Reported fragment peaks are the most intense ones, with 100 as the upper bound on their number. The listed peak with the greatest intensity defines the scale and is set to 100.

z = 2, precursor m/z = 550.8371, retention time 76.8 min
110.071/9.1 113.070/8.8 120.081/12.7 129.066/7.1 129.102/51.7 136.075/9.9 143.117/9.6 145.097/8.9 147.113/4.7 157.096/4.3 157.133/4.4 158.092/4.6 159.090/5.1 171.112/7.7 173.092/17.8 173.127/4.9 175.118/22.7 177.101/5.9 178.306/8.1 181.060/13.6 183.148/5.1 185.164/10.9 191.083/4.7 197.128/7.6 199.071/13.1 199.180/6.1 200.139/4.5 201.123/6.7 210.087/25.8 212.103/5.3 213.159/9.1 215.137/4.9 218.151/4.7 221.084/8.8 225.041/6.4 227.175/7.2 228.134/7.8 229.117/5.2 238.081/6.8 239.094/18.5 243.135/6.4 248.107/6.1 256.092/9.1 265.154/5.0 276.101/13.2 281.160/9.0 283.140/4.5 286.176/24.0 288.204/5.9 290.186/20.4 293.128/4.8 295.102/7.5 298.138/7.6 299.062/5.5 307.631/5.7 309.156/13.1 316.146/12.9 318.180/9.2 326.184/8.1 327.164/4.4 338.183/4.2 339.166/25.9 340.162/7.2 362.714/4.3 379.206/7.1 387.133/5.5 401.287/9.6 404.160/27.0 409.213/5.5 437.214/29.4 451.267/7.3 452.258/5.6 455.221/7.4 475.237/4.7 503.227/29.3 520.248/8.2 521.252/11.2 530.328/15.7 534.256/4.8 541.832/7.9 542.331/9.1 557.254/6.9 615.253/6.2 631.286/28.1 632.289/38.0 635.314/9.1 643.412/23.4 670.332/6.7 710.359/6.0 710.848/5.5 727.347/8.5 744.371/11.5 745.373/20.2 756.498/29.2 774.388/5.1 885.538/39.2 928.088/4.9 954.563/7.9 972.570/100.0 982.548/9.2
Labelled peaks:
y1	175.118
y2	288.204
y3	401.287
y4	530.328
y5	643.412
y6	756.498
y7	885.538
y8	972.570
b5++	286.176
y1-NH3	158.092
y8-H2O	954.563
b3-H2O	327.164
precursor-H2O++	541.832
precursor-H2O++ iso1	542.331
Peptide: KSELLELIR
Probability correct: 99%
Mods: none; Elemental formula: C49H89N13O15; Calculated mass: 1099.6601 Da; Intensity explained: 26%; Bond coverage: 8 of 8; Observed mass: 1099.660 Da

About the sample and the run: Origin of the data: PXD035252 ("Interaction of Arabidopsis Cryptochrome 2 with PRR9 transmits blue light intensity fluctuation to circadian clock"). Sample species: Arabidopsis thaliana. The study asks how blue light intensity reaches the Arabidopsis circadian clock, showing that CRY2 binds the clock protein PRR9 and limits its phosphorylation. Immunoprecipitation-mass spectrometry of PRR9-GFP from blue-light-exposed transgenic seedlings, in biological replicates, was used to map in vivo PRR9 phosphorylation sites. Proteins were proteolysed with trypsin. Fragmentation by HCD; spectra measured on Orbitrap Fusion Lumos.